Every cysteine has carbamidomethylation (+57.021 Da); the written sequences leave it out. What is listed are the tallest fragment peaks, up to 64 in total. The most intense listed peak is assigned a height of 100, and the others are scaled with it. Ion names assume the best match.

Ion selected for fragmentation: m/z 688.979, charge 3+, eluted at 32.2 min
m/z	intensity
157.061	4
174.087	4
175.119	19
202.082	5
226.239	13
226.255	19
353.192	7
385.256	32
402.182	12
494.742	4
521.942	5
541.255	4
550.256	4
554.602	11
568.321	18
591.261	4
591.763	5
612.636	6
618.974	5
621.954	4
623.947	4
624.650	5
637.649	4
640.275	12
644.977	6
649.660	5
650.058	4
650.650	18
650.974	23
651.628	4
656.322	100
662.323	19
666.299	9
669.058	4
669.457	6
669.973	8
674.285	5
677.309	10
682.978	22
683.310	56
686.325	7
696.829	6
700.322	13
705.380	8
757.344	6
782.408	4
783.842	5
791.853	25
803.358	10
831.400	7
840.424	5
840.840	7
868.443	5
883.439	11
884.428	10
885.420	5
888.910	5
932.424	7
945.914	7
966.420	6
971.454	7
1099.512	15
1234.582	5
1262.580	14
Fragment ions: 174.087 (a3), 175.119 (y1), 202.082 (b3), 353.192 (y6-H3PO4^2), 385.256 (y3), 402.182 (y6^2), 541.255 (b11-H2O^2), 550.256 (b11^2), 568.321 (y5-H3PO4), 591.261 (y9^2), 591.763 (y9^2 isotope), 621.954 (y15^3), 656.322 (parent-H3PO4^3), 666.299 (y5), 669.973 (y17^3), 674.285 (b7), 682.978 (parent-H2O^3), 683.310 (parent-NH3^3), 700.322 (b13^2), 705.380 (y6-H3PO4), 757.344 (b14^2), 782.408 (y13-H3PO4^2), 791.853 (b15-H3PO4^2), 803.358 (y6), 831.400 (y13^2), 840.840 (b15^2), 868.443 (y7-H3PO4), 883.439 (y15-H3PO4^2), 884.428 (b9), 888.910 (y14^2), 932.424 (y15^2), 945.914 (b17^2), 966.420 (y7), 971.454 (b10), 1099.512 (b11), 1234.582 (a12), 1262.580 (b12)
Best match: GGSSDNRPISQYHNS[Phospho]PLR
Est. probability: 99%
Alternatives: nothing close
PTMs: phosphorylation on S15
Elemental formula: C82H130N29O32P
Calculated monoisotopic mass: 2063.9174 Da
Intensity explained: 69%
Cleavages seen: 13 of 17
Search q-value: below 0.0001
Precursor neutral mass: 2063.915 Da

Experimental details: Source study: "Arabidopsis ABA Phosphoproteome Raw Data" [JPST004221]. The sample under study is from Arabidopsis thaliana. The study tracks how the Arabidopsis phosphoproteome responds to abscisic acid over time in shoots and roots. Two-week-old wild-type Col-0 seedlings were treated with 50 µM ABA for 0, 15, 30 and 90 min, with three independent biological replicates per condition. Sample details: strain: Col-0; genotype: wild type; material: root; treatment: abscisic acid (ABA); dose: 50 µM; time: 0 min; extract: phosphopeptide enrichment (HAMMOC). The enzyme used for digestion was trypsin. For these measurements the instrument was Q Exactive and fragmentation was done by HCD.